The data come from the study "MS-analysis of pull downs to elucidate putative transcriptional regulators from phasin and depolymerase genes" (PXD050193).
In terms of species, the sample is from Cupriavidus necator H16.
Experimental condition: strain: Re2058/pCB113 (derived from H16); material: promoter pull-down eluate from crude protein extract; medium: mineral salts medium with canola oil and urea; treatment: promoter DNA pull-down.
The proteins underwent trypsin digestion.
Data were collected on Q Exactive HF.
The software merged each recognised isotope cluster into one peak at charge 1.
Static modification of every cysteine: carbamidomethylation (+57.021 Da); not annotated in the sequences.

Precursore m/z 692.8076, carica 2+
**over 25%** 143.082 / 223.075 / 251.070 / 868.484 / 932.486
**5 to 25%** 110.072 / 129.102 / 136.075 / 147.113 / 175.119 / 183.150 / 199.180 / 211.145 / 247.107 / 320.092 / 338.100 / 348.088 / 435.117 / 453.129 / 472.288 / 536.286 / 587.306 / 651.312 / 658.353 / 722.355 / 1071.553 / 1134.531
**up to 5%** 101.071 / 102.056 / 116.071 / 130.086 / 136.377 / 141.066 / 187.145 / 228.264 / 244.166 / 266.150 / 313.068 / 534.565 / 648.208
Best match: SM[Dioxidation]SDPIADM[Oxidation]LTR [high]
Chemical formula: C54H93N15O23S2; Precursor mass error: -0.3 ppm; Share of listed intensity explained: 62%; Bonds covered: 7 of 11; Protein match: Small ribosomal subunit protein uS8 (rpsH, Q0K633); Species: Cupriavidus necator; Order not shown by the fragments: S1-M2, P5-I6, M9-T11
Ions assigned:
175.119 → y1
183.150 → int(PI-CO)
211.145 → int(PI)
223.075 → a2
251.070 → b2
320.092 → b3-H2O
338.100 → b3
435.117 → b4-H2O
453.129 → b4
472.288 → y4-CH4SO
536.286 → y4
651.312 → y5
658.353 → y6-CH4SO
722.355 → y6
868.484 → y8-CH4SO
932.486 → y8
1134.531 → y10